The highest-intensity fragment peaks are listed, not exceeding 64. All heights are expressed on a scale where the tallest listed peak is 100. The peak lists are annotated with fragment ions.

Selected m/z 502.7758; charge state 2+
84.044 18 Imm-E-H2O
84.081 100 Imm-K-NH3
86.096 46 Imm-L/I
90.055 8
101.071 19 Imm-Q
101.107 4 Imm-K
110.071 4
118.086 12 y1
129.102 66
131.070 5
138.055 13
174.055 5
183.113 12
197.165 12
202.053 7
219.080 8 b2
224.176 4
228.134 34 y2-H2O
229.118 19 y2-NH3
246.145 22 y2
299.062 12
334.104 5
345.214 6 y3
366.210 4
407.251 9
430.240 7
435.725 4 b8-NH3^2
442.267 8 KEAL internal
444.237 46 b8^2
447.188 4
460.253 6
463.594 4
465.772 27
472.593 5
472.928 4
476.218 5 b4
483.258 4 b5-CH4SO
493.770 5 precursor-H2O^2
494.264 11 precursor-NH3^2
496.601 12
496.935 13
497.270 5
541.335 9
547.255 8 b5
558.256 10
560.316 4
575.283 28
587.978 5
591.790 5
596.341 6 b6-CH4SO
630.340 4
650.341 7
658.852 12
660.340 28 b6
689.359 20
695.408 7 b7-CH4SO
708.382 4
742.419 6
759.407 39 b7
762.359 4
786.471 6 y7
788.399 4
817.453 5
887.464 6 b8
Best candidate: AM[+15.9949]KEALVQV (prob. 0.99)
PTMs: oxidation on M2
Chemical formula: C43H77N11O14S
Monoisotopic mass: 1003.5372 Da
Matched intensity: 55%
Protein match: Transformation/transcription domain-associated protein (TRRAP, Q9Y4A5)
Residues: 2864-2872
Taxon: Homo sapiens
Measured neutral mass: 1003.537 Da

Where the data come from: The sample originates from Homo sapiens. Sample details: run type: fraction series; strain: SK-N-MC expressing HLA-A*02:01; material: cells; health: Ewing sarcoma; treatment: interferon gamma; dose: 100 IU/mL; time: 24 h; extract: HLA class I peptides (bb7.2 immunoprecipitation); fraction: 7. Sample preparation did not include digestion with a protease. Spectra from Orbitrap Fusion, fragmentation method HCD.